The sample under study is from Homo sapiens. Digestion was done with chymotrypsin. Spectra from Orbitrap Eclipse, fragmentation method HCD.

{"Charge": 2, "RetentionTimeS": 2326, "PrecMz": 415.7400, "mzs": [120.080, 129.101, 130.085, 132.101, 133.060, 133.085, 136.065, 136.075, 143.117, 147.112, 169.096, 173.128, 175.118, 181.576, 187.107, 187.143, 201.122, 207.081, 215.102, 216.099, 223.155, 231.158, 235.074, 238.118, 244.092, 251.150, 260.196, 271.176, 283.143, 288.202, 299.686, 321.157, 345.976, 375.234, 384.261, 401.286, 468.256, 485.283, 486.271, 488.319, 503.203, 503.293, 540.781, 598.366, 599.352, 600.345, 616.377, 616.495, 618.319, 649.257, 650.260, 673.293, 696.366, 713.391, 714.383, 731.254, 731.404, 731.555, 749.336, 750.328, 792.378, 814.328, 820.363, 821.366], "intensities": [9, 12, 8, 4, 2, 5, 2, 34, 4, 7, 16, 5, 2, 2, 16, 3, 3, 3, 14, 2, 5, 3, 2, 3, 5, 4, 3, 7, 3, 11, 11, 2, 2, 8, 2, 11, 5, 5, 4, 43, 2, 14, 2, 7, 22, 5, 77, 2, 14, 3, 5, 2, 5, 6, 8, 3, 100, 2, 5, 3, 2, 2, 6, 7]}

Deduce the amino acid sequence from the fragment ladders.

For precursor m/z 415.7400 and charge 2+: neutral mass 829.465 Da.

For the y series, read from the C-terminus and start from water plus a proton (19.018):
y1 132.101: +113.083 = L/I
y2 288.202: +156.101 = R
y3 401.286: +113.084 = L/I
y4 488.319: +87.033 = S
y5 616.377: +128.058 = Q
y6 731.404: +115.027 = D
Subtracting the last y ion from MH+: 99.07 = V

The matching sequence is VDQSLRL, which has a calculated mass of 829.466 Da. The mass differences alone cannot distinguish L from I.

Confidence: firm, 99%
Peak annotations: {"132.10": "y1", "173.13": "int(SL-28)", "187.11": "a2", "201.12": "int(SL)", "215.10": "b2", "216.10": "int(QS)", "244.09": "int(DQ)", "271.18": "y2-17", "288.20": "y2", "299.69": "y5-18^2", "384.26": "y3-17", "401.29": "y3", "485.28": "int(QSLR)", "488.32": "y4", "598.37": "y5-18", "599.35": "y5-17", "616.38": "y5", "713.39": "y6-18", "714.38": "y6-17", "731.40": "y6"}